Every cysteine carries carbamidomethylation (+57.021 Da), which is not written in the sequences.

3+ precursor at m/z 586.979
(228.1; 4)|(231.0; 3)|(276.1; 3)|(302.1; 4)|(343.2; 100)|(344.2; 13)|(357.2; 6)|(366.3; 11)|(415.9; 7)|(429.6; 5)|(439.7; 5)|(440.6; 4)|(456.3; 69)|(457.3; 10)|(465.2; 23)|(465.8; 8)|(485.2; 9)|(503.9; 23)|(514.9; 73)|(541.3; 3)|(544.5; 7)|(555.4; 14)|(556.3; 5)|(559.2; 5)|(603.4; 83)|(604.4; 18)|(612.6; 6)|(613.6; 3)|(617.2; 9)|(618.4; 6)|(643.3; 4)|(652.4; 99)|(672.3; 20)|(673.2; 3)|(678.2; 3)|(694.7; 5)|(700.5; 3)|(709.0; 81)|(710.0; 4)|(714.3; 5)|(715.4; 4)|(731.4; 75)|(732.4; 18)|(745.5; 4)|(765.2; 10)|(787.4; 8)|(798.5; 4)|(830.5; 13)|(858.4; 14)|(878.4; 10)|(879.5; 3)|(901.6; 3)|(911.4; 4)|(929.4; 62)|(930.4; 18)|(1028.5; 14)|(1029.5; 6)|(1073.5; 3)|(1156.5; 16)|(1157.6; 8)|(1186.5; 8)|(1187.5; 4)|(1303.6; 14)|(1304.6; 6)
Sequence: VMAADAIDAAVQFIPAR (99%)
Mods: none | Formula: C78H127N21O23S | Monoisotopic mass: 1757.9134 Da | Intensity explained: 84% | Taxon: Mycobacterium tuberculosis | Residues whose order the peaks leave open: V1-M2, A4-A6, P15-R17
Assigned peaks: 343.2 y3, 652.4 b13++, 603.4 y5, 709.0 b14++, 731.4 y6, 514.9 b11++, 456.3 y4, 929.4 b10, 465.2 b10++, 672.3 b7, 732.4 y6 M+1, 604.4 y5 M+1, 930.4 b10 M+1, 1156.5 b12, 1303.6 b13, 1028.5 b11, 858.4 b9, 830.5 y7, 366.3 y6++, 765.2 y15++, 457.3 y4 M+1, 1157.6 b12 M+1, 787.4 b8, 544.5 y10++, 1304.6 b13 M+1, 1029.5 b11 M+1, 429.6 b9++, 559.2 b6, 714.3 y6-NH3, 302.1 b3, 643.3 b13-H2O++, 228.1 y2-H2O, 911.4 b10-H2O, 901.6 y8, 231.0 b2, 673.2 b7 M+1, 541.3 b6-H2O

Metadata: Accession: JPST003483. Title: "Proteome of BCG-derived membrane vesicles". The sample under study is from Mycobacterium tuberculosis variant bovis BCG. Recorded for this sample: strain: BCG; material: membrane vesicles; extract: SDS-PAGE in-gel tryptic digest. Proteolysis was carried out with trypsin. Mass spectrometer: LTQ Orbitrap Velos Pro. Fragment masses are of low resolution, good to about 0.5 m/z.